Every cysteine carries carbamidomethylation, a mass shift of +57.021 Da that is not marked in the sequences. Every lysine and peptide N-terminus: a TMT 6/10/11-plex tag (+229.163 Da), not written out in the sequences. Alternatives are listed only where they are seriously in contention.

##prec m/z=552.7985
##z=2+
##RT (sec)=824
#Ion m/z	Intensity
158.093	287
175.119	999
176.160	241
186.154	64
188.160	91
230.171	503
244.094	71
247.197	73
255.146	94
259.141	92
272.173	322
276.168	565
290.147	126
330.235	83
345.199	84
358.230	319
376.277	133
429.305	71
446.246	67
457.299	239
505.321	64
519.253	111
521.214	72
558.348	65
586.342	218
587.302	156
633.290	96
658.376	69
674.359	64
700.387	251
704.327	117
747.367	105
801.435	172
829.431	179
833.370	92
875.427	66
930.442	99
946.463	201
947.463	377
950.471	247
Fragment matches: 158.09 -> y1-17, 175.12 -> y1, 230.17 -> whole tag, 244.09 -> int(EN), 259.14 -> y2-17, 276.17 -> y2, 330.24 -> a1, 358.23 -> b1, 429.31 -> a2, 457.30 -> b2, 519.25 -> y4, 558.35 -> a3, 586.34 -> b3, 700.39 -> b4, 747.37 -> y6, 801.44 -> a5, 829.43 -> b5
Best candidate: QVENETR 99%
Mods: only the fixed ones; Molecular formula: C42[13C]4H78N13[15N]O17; Error: +4.6 ppm; Share of listed intensity explained: 59%; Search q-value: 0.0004; Protein: Leucine zipper protein 1 (Luzp1, Q8R4U7); Location: 267-273; Precursor neutral mass: 1103.582 Da; Order taken from the database: none

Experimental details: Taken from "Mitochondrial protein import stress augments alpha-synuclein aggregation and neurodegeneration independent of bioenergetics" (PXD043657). The sample under study is from Mus musculus. Sample conditions: material: spinal cord, Triton X-100 insoluble fraction; extract: 0.5% Triton X-100 insoluble fraction. The proteins had been digested by trypsin. Note that the instrument was Orbitrap Fusion Lumos.